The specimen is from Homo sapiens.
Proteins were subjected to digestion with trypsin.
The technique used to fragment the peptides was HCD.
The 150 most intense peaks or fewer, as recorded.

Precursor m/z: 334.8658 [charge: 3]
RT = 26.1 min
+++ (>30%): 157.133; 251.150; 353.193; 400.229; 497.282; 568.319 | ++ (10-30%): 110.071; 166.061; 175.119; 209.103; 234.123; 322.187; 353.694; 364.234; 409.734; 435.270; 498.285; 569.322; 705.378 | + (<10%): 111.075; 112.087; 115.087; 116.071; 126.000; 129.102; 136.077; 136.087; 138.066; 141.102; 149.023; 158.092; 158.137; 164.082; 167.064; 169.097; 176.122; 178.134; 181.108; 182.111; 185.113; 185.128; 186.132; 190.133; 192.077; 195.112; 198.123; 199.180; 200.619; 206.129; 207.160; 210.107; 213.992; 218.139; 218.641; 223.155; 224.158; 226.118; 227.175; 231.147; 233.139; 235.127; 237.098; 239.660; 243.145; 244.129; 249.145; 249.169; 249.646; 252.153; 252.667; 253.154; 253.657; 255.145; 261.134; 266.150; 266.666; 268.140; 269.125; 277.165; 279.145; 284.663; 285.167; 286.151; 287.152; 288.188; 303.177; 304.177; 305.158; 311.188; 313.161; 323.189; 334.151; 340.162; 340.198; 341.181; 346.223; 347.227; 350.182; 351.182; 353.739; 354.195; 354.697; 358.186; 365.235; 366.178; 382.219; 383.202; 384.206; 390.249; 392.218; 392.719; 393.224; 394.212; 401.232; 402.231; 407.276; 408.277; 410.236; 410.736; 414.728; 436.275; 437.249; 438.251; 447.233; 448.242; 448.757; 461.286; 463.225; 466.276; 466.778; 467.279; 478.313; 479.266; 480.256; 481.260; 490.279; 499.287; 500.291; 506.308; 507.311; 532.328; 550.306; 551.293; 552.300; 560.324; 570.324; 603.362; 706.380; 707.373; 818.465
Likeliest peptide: ALIHAPPQR
Assignment confidence: 0.99
Formula: C45H75N15O11 | Calculated mass: 1001.5770 Da | Error: -1.5 ppm | Bonds covered: 8 of 8 | Protein match: SAGA-associated factor 29 (SGF29, Q96ES7) | Position in protein: 247-255 | Organism: Homo sapiens
Labelled peaks: 175.119 -> y_1; 303.177 -> y_2; 400.229 -> y_3; 200.619 -> y_3²⁺; 497.282 -> y_4; 249.145 -> y_4²⁺; 568.319 -> y_5; 284.663 -> y_5²⁺; 705.378 -> y_6; 353.193 -> y_6²⁺; 818.465 -> y_7; 409.734 -> y_7²⁺; 466.276 -> y_8²⁺; 311.188 -> y_8³⁺; 185.128 -> b_2; 435.270 -> b_4; 218.139 -> b_4²⁺; 506.308 -> b_5; 253.657 -> b_5²⁺; 603.362 -> b_6; 158.092 -> y_1-NH3; 285.167 -> y_2-H2O; 286.151 -> y_2-NH3; 382.219 -> y_3-H2O; 383.202 -> y_3-NH3; 480.256 -> y_4-NH3; 551.293 -> y_5-NH3; 157.133 -> a_2; 407.276 -> a_4; 478.313 -> a_5; 141.102 -> int. AP-CO; 169.097 -> int. AP; 181.108 -> int. HA-CO; 195.112 -> int. PP; 198.123 -> int. PQ-CO; 199.180 -> int. LI-CO; 209.103 -> int. HA; 223.155 -> int. IH-CO; 226.118 -> int. PQ; 227.175 -> int. LI; 251.150 -> int. IH; 266.150 -> int. APP; 322.187 -> int. IHA; 364.234 -> int. LIH; 110.071 -> immonium H; 112.087 -> immonium R-NH3; 111.075 -> immonium H isotope; 158.137 -> a_2 isotope; 176.122 -> y_1 isotope; 182.111 -> int. HA-CO isotope; 186.132 -> b_2 isotope; 210.107 -> int. HA isotope; 218.641 -> b_4²⁺ isotope; 224.158 -> int. IH-CO isotope; 249.646 -> y_4²⁺ isotope; 252.153 -> int. IH isotope; 253.154 -> int. IH 2nd isotope; 287.152 -> y_2-NH3 isotope; 323.189 -> int. IHA isotope; 353.694 -> y_6²⁺ isotope; 354.195 -> y_6²⁺ 2nd isotope; 354.697 -> y_6²⁺ 3rd isotope; 365.235 -> int. LIH isotope; 384.206 -> y_3-NH3 isotope; 401.232 -> y_3 isotope; 402.231 -> y_3 2nd isotope; 408.277 -> a_4 isotope; 410.236 -> y_7²⁺ isotope; 410.736 -> y_7²⁺ 2nd isotope; 436.275 -> b_4 isotope; 466.778 -> y_8²⁺ isotope; 467.279 -> y_8²⁺ 2nd isotope; 481.260 -> y_4-NH3 isotope; 498.285 -> y_4 isotope; 499.287 -> y_4 2nd isotope; 500.291 -> y_4 3rd isotope; 507.311 -> b_5 isotope; 552.300 -> y_5-NH3 isotope; 569.322 -> y_5 isotope; 570.324 -> y_5 2nd isotope; 706.380 -> y_6 isotope